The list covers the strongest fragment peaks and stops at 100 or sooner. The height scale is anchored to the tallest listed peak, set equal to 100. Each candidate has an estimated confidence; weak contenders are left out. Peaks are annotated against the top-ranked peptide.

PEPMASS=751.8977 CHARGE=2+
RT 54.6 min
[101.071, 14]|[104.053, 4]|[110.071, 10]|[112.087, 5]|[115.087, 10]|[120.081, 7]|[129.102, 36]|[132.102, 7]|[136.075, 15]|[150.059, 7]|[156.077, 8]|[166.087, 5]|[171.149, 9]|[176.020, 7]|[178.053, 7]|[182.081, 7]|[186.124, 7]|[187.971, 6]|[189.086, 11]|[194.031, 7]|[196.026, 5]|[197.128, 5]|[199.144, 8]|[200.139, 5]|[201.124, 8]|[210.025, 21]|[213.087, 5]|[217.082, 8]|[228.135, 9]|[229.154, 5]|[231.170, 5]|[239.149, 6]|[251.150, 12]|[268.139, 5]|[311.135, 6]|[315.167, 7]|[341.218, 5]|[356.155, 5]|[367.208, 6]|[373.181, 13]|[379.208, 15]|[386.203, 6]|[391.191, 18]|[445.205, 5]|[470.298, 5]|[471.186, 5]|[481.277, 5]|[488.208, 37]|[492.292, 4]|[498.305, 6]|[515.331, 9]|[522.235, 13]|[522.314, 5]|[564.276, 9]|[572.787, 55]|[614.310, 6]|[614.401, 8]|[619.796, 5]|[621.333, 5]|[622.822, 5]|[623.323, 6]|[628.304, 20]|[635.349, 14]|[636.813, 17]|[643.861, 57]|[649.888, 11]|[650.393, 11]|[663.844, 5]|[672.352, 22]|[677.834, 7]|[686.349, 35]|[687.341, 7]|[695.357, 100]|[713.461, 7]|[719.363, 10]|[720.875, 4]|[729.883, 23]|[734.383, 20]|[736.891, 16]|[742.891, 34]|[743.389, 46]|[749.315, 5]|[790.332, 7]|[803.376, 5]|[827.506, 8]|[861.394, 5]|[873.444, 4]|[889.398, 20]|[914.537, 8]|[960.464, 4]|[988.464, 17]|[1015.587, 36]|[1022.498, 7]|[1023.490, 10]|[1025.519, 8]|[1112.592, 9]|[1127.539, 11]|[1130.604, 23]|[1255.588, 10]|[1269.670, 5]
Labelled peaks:
m/z 132.102: y1
m/z 231.170: y2
m/z 515.331: y4
m/z 614.401: y5
m/z 713.461: y6
m/z 827.506: y7
m/z 914.537: y8
m/z 1015.587: y9
m/z 1130.604: y10
m/z 643.861: y11^2
m/z 217.082: b2
m/z 373.181: b3
m/z 488.208: b4
m/z 790.332: b7
m/z 889.398: b8
m/z 445.205: b8^2
m/z 988.464: b9
m/z 572.787: b10^2
m/z 636.813: b11^2
m/z 686.349: b12^2
m/z 341.218: y3-18
m/z 498.305: y4-17
m/z 1112.592: y10-18
m/z 1269.670: y11-17
m/z 635.349: y11-17^2
m/z 356.155: b3-17
m/z 471.186: b4-17
m/z 1127.539: b10-17
m/z 564.276: b10-17^2
m/z 1255.588: b11-17
m/z 628.304: b11-17^2
m/z 677.834: b12-17^2
m/z 189.086: a2
m/z 742.891: precursor-18^2
m/z 743.389: precursor-17^2
m/z 171.149: int VV-28
m/z 199.144: int VV
m/z 200.139: int QV-28
m/z 228.135: int QV
m/z 101.071: imm Q
m/z 112.087: imm R-17
Top hit: SERDTSNVVRQVL
Confidence: 99%
Mass error: -2.7 ppm | Explained intensity: 51% | Bond coverage: 11 of 12 | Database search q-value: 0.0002 | Observed mass: 1501.781 Da | Order not fixed by the main ion series: S1-E2

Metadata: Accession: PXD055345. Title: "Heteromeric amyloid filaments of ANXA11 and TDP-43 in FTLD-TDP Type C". In terms of species, the sample is from Homo sapiens. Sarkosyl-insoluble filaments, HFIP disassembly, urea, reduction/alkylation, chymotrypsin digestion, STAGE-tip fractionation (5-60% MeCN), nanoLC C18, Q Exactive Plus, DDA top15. Sample conditions: material: prefrontal cortex, sarkosyl-insoluble filament extract; clinical group: FTLD-TDP type C; extract: sarkosyl-insoluble, chymotrypsin digest; fraction: 2. Proteins were proteolysed with chymotrypsin. Fragmentation: HCD; instrument: Q Exactive Plus.